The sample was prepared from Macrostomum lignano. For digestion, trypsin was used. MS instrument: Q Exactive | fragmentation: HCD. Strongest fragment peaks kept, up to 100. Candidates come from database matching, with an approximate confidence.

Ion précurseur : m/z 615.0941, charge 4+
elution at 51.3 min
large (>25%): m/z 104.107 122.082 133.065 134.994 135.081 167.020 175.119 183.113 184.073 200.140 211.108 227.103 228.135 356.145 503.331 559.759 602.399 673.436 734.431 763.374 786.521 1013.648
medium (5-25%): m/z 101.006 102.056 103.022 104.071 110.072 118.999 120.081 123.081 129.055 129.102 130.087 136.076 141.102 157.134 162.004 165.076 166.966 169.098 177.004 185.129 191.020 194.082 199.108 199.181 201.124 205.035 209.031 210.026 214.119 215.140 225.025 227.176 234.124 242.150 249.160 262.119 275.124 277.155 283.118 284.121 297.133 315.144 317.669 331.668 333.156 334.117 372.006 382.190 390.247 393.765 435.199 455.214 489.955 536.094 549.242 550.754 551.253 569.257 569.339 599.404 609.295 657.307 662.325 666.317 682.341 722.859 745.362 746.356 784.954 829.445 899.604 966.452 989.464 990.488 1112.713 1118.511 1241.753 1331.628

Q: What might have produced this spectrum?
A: LNPAEHNLTPEEVNILAVISKR
How sure: 0.99

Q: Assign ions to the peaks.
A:
| m/z | ion |
|---|---|
| 175.12 | y1 |
| 390.25 | y3 |
| 503.33 | y4 |
| 602.40 | y5 |
| 673.44 | y6 |
| 786.52 | y7 |
| 393.77 | y7 2+ |
| 899.60 | y8 |
| 1013.65 | y9 |
| 1112.71 | y10 |
| 1241.75 | y11 |
| 734.43 | y13 2+ |
| 489.96 | y13 3+ |
| 784.95 | y14 2+ |
| 228.14 | b2 |
| 662.33 | b6 |
| 331.67 | b6 2+ |
| 722.86 | b13 2+ |
| 211.11 | b2-NH3 |
| 200.14 | a2 |
| 356.15 | int PEE |
| 435.20 | int PAEH |
| 455.21 | int PEEV |
| 549.24 | int PAEHN |
| 569.26 | int PEEVN |
| 682.34 | int PEEVNI |
| 102.06 | E immonium |
| 110.07 | H immonium |

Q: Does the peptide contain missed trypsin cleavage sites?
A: 1, located after K21.

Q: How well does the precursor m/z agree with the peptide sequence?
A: The deviation from the calculated m/z of 615.0920 is +3.5 ppm.